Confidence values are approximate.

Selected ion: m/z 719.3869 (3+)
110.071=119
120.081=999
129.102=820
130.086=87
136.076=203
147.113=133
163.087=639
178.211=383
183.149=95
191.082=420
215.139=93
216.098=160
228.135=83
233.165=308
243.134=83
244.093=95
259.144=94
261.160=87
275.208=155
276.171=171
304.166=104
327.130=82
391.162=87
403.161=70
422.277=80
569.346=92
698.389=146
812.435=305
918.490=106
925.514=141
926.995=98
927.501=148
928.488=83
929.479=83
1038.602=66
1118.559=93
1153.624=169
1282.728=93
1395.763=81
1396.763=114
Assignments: 147.113 y1 +K | 275.208 y2 +K | 422.277 y3 +F | 569.346 y4 +F | 698.389 y5 +E | 812.435 y6 +N | 925.514 y7 +I | 1038.602 y8 +L | 1153.624 y9 +D | 1395.763 y11 +NK | 926.995 y15++ | 129.102 y1-H2O | 130.086 y1-NH3 | 918.490 y15-NH3++ | 391.162 int(NEF) | 120.081 immonium F | 927.501 y15++ iso1 | 1396.763 y11 iso1
Top candidate: [+42.0106]-FIETNLNKDLINEFFKK at M+1
Certainty: highly likely
Could also be: -
Monoisotopic mass: 2154.1361 Da | Backbone bonds with an ion: 11 of 16 | Neutral mass: 2155.139 Da (M+1 peak) | Residues whose order the peaks leave open: F1-I2, E3-L6, N7-K8

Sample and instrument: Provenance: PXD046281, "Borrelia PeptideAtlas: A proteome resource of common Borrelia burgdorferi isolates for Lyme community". Sample from Borreliella burgdorferi. Sample details: run type: fraction series; strain: B31-5A4; extract: total proteome, high pH reversed-phase fractionation; fraction: fraction 13.